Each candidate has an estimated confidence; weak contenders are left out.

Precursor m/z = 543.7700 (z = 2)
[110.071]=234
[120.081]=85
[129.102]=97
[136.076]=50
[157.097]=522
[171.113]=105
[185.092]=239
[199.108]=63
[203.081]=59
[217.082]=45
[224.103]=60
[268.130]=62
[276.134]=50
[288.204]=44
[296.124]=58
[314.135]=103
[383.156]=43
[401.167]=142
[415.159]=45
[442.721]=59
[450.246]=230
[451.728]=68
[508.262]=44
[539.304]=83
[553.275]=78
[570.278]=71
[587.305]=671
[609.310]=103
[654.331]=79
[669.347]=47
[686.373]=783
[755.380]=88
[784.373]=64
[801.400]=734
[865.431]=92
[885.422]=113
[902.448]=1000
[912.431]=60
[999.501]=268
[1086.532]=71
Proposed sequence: SPTDVHRQF
Chance of being right: 99%
Chemical formula: C47H71N15O15
Mass error: +0.0 ppm
Measured neutral mass: 1085.525 Da
Stretches of unproven order: R7-F9
What each peak is: [(450.246, "y3"), (587.305, "y4"), (686.373, "y5"), (801.400, "y6"), (902.448, "y7"), (451.728, "y7++"), (999.501, "y8"), (185.092, "b2"), (401.167, "b4"), (276.134, "y2-H2O"), (570.278, "y4-NH3"), (669.347, "y5-NH3"), (784.373, "y6-NH3"), (885.422, "y7-NH3"), (442.721, "y7-H2O++"), (268.130, "b3-H2O"), (383.156, "b4-H2O"), (157.097, "a2"), (1086.532, "precursor"), (171.113, "internal-PT-CO"), (199.108, "internal-PT"), (217.082, "internal-TD"), (296.124, "internal-PTD-H2O"), (314.135, "internal-PTD"), (508.262, "internal-DVHR"), (110.071, "Imm-H"), (120.081, "Imm-F")]

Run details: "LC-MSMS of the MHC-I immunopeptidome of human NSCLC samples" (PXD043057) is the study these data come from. Derived from Homo sapiens. Sample conditions: material: lung tumor tissue; clinical group: non-small cell lung carcinoma; extract: MHC class I immunoprecipitation (W6/32), eluted peptides. Digestion enzyme: none used. Source instrument: orbitrap.